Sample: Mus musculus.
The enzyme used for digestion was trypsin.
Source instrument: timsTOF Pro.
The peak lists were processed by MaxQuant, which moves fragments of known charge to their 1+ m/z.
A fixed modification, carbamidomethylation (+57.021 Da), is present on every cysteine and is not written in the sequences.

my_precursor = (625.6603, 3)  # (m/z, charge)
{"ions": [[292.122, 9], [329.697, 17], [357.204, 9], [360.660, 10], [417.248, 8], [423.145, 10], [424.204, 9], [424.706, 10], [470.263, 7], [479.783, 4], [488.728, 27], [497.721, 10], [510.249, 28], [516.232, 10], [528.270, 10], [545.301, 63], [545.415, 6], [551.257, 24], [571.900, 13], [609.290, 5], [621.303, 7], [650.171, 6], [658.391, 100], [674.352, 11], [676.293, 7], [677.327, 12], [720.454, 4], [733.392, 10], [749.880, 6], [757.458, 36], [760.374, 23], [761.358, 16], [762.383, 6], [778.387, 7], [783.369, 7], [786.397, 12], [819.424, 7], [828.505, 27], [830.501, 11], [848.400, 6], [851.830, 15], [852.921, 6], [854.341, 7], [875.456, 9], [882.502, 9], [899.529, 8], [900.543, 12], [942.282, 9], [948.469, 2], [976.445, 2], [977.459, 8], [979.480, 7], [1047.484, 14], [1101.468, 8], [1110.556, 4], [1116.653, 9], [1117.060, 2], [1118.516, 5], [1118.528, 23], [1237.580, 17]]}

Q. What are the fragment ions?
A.
y3 +EIR	417.25
y4 +Q	545.30
y5 +L	658.39
y5++	329.70
y6 +V	757.46
y7 +A	828.51
y8 +A	899.53
b7	760.37
b8++ +S	424.20
b9 +E	976.45
b9++	488.73
b10 +A	1047.48
b11 +A	1118.53
b12++ +V	609.29
y4-NH3	528.27
y8-NH3	882.50
b11-NH3++	551.26
int. VLQE	470.26
b8++ isotope	424.71

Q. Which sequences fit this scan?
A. SQRPSGFSEAAVLQEIR (prob. 99%)

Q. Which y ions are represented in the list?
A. y3, y4, y5, y6, y7 and y8.

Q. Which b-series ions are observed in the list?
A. b7, b8, b9, b10, b11 and b12.